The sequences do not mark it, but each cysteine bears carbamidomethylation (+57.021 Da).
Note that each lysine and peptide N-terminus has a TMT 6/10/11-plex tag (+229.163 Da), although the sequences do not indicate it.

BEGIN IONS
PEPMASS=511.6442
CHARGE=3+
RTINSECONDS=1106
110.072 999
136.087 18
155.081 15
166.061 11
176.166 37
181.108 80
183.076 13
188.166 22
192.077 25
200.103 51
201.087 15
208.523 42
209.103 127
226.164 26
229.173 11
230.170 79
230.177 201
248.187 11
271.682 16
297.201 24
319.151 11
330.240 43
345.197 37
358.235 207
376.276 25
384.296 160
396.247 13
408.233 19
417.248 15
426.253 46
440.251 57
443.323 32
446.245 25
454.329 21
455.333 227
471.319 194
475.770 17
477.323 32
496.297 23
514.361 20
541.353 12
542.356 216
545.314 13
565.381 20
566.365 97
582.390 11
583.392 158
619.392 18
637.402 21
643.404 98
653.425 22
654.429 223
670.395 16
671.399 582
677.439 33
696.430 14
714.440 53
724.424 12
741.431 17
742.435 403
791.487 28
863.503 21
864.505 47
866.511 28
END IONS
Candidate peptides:
1. QLAEEILMK | 80%
Peak assignments:
- a1, 330.24
- b1, 358.24
- y1, 376.28
- a2, 443.32
- b2, 471.32
- y6++, 496.30
- a3, 514.36
- b3, 542.36
- a4, 643.40
- b4, 671.40

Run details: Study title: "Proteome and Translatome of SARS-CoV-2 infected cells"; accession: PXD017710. The sample was sourced from Homo sapiens. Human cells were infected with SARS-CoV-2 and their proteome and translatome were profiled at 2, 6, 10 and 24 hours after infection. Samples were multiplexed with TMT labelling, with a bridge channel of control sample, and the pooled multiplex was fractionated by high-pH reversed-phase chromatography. The protease here was trypsin. For these measurements the instrument was Q Exactive HF and fragmentation was done by HCD.